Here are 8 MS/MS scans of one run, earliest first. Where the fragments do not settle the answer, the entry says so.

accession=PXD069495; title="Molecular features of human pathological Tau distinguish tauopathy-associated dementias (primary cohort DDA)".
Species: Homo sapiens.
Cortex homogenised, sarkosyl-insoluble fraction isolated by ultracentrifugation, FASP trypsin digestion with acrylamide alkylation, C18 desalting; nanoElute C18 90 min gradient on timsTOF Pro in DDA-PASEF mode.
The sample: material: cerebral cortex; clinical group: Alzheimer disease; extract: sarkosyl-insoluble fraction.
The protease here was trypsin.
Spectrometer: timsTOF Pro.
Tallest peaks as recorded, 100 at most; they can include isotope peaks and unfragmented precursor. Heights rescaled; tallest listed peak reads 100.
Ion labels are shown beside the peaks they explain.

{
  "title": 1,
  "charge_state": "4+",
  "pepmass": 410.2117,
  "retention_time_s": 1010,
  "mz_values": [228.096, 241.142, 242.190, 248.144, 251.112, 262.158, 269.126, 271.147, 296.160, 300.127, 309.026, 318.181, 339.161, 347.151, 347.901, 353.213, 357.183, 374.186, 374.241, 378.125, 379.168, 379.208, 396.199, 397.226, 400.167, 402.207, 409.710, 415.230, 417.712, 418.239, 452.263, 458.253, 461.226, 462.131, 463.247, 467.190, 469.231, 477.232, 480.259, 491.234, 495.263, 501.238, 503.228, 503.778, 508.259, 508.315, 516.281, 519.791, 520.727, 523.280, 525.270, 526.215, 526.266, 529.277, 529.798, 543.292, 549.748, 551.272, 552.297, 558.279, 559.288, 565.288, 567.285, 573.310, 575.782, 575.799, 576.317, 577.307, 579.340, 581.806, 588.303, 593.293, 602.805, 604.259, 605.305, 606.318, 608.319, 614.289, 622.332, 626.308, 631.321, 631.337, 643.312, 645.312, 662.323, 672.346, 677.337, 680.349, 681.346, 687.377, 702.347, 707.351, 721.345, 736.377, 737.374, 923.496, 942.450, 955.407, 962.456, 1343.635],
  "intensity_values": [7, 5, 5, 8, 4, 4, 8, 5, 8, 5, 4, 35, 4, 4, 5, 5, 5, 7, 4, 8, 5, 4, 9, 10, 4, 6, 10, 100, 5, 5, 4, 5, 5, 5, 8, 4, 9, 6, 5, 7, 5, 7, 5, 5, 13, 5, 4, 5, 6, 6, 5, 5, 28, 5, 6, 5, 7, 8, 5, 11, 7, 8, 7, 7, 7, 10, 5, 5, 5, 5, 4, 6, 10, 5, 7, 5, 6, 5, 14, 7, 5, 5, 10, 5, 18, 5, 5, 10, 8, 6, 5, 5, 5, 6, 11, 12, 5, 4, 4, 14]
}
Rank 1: not identified
Precursor neutral mass: 1636.818 Da

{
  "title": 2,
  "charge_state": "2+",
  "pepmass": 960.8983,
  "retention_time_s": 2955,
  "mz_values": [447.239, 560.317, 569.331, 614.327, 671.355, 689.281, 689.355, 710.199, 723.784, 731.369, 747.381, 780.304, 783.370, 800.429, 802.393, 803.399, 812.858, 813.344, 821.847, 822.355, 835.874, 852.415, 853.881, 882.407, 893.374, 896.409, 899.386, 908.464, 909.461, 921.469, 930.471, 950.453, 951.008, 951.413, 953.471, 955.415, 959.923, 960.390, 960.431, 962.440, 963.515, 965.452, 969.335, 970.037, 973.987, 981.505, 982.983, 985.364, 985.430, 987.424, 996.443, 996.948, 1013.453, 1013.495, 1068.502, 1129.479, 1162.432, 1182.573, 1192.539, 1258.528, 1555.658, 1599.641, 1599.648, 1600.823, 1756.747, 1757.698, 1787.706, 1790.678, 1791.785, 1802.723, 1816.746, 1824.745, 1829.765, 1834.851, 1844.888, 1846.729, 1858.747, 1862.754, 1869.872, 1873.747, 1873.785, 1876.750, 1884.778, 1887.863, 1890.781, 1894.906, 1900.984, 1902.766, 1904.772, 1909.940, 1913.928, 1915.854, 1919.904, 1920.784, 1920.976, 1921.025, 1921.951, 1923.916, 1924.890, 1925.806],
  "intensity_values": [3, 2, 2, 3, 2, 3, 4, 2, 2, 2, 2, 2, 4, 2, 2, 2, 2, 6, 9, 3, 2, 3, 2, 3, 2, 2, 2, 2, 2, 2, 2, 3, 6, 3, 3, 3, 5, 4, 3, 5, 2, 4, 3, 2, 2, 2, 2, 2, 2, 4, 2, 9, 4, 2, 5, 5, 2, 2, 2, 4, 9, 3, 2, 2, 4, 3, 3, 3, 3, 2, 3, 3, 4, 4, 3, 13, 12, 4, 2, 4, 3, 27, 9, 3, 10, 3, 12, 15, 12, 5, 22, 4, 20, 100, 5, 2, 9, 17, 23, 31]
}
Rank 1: unassigned
Precursor neutral mass: 1919.782 Da

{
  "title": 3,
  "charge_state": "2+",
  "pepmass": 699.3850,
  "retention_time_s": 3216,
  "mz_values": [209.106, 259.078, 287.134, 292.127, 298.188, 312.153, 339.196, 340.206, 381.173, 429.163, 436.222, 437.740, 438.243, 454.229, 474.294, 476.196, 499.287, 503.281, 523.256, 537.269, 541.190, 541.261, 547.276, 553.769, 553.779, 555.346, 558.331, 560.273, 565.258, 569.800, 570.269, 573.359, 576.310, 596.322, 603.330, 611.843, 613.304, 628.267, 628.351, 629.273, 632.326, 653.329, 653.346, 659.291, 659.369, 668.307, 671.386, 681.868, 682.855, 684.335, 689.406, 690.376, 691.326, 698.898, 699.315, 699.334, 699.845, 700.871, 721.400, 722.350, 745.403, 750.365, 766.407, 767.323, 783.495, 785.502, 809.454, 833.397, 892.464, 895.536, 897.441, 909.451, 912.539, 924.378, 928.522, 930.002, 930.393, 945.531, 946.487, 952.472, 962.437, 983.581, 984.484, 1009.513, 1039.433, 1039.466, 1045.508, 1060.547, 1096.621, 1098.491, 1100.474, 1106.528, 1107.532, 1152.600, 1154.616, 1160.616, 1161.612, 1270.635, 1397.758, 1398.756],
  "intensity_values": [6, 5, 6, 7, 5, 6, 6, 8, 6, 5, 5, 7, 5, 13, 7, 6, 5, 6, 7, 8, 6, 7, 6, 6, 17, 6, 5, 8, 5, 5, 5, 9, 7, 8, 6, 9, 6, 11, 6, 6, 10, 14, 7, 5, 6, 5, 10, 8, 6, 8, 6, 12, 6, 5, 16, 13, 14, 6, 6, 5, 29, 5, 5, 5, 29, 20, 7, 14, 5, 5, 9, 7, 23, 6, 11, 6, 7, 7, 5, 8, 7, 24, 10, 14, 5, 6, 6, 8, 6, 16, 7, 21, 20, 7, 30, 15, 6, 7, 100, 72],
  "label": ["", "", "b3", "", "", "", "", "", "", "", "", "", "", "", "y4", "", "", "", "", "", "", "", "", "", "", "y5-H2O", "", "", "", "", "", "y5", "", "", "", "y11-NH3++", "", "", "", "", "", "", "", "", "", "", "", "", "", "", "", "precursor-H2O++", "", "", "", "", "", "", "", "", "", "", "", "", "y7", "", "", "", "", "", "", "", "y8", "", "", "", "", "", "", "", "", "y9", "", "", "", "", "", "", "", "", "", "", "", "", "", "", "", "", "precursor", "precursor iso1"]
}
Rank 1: TGQQAEPLVVDLK
Match probability: 85%
Lower-ranked matches: something else [15%]
Explained intensity: 29%
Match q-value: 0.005
Source protein: Disabled homolog 2 (DAB2, P98082)
Residues: 151-163
Organism: Homo sapiens
Precursor neutral mass: 1396.755 Da

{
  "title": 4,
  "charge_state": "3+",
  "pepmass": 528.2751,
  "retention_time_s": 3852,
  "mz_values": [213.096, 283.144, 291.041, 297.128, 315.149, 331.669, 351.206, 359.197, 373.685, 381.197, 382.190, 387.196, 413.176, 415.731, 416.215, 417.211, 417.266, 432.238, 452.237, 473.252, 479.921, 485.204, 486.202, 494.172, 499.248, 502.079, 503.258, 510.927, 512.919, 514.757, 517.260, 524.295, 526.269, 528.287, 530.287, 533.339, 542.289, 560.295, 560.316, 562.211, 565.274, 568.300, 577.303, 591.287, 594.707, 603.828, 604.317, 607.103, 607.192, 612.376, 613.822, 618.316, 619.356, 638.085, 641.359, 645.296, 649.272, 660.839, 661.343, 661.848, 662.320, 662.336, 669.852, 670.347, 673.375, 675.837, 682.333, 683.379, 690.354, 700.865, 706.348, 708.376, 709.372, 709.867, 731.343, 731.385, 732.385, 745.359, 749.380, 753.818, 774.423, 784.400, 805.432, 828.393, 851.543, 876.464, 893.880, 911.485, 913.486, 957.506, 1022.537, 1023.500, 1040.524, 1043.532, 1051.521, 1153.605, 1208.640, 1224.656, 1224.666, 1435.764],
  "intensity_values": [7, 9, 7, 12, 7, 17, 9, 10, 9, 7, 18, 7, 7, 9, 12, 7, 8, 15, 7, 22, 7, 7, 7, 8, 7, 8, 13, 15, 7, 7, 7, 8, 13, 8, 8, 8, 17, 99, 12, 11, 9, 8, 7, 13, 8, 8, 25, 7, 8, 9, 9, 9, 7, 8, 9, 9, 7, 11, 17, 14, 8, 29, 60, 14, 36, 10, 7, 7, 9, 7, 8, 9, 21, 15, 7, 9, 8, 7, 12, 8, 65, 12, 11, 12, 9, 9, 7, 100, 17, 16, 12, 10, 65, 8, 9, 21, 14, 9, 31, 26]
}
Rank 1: no peptide assigned
Precursor neutral mass: 1581.803 Da

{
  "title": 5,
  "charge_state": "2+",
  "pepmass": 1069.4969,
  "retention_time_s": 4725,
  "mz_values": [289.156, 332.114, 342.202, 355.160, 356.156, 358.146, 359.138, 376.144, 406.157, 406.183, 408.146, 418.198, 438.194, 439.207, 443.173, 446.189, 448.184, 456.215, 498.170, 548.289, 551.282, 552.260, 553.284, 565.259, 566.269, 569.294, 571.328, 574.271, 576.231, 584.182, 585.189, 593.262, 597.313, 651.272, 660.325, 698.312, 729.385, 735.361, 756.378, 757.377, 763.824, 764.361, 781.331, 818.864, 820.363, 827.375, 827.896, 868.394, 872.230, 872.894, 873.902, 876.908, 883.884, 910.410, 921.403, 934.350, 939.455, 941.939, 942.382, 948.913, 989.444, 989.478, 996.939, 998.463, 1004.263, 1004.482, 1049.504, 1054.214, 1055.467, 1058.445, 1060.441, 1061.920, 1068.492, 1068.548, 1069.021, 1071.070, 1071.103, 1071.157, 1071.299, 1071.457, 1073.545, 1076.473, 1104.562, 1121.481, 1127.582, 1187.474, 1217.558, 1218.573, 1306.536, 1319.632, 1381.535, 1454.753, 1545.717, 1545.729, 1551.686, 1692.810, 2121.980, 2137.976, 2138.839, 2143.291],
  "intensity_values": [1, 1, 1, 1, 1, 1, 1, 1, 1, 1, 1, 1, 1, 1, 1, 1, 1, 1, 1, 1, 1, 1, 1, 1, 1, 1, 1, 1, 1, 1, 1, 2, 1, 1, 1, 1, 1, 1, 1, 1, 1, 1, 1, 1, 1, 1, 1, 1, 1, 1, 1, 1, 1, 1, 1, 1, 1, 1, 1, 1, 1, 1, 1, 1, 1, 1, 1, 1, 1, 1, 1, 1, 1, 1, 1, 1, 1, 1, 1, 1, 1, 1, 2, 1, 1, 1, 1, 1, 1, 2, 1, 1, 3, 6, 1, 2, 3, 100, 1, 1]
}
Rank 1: none found
Precursor neutral mass: 2136.979 Da

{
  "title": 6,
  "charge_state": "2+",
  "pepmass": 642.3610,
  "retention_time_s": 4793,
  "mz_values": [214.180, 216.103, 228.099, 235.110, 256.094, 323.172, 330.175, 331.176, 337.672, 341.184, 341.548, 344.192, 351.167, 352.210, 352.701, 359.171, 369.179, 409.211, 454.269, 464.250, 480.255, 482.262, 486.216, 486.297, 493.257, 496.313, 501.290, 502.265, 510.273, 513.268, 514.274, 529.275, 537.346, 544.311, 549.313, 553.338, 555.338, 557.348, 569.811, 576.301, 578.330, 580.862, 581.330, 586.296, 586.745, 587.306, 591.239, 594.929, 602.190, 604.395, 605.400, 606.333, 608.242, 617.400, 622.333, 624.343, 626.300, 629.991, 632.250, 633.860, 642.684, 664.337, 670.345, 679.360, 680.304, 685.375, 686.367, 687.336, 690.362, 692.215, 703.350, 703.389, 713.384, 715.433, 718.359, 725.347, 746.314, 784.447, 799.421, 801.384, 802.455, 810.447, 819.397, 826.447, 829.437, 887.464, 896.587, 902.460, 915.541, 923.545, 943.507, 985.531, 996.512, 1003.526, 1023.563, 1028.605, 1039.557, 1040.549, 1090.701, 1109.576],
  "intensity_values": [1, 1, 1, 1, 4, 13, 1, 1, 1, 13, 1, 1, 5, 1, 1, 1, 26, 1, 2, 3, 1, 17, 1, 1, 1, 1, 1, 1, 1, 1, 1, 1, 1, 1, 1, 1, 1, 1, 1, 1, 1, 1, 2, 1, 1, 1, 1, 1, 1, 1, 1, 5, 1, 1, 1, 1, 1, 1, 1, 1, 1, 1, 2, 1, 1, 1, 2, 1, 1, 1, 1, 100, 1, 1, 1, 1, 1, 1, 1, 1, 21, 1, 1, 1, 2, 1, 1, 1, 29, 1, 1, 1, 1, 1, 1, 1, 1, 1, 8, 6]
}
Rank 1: unidentified
Precursor neutral mass: 1282.707 Da

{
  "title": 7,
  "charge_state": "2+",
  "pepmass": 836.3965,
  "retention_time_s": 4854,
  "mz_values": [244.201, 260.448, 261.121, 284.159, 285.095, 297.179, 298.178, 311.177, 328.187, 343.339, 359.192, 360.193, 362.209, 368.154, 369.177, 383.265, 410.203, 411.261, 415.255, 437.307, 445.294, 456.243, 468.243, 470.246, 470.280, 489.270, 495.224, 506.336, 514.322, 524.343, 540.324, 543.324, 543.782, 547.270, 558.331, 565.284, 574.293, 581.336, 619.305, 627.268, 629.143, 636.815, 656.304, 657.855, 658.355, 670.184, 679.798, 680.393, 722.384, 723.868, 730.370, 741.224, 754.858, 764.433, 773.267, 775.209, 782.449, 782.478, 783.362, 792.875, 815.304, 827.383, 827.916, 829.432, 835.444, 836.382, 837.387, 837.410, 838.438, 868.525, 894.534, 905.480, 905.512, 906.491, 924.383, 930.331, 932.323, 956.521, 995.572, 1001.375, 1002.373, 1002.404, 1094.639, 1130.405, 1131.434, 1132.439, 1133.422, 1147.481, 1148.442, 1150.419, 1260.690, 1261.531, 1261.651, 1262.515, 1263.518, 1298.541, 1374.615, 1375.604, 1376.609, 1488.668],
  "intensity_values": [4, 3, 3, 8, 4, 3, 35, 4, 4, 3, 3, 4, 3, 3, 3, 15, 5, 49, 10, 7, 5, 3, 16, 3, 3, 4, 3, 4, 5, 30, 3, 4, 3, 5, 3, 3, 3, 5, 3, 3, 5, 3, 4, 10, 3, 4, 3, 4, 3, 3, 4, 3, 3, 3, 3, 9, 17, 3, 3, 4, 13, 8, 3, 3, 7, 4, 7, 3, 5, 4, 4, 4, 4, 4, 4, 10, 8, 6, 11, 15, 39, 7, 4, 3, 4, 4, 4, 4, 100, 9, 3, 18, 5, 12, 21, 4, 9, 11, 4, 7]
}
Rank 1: unassigned
Precursor neutral mass: 1670.778 Da

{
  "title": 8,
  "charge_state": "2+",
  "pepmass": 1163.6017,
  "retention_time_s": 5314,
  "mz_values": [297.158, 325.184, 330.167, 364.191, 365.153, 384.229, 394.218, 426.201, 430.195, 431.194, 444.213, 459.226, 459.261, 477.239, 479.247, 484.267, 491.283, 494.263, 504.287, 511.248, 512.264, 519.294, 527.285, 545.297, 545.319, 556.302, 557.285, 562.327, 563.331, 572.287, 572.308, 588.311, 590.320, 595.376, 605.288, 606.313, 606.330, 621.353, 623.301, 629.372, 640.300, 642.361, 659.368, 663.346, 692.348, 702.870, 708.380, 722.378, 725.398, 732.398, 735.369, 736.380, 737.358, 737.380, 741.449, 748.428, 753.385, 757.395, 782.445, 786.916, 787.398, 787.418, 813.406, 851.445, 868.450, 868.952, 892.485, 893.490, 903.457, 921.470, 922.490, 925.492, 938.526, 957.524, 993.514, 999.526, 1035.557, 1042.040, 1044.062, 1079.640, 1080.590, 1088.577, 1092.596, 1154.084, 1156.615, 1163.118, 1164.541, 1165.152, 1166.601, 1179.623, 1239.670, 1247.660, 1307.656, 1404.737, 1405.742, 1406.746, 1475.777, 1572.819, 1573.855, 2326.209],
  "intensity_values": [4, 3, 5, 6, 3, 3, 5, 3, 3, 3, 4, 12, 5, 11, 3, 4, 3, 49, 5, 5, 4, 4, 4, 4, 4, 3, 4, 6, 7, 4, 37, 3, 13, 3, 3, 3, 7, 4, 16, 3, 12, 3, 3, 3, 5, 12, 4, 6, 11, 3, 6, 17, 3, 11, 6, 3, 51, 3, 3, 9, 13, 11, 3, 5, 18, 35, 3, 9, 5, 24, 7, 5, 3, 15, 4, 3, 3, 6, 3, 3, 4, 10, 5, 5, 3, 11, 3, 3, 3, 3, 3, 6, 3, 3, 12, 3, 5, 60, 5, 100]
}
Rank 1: no reliable match
Precursor neutral mass: 2325.189 Da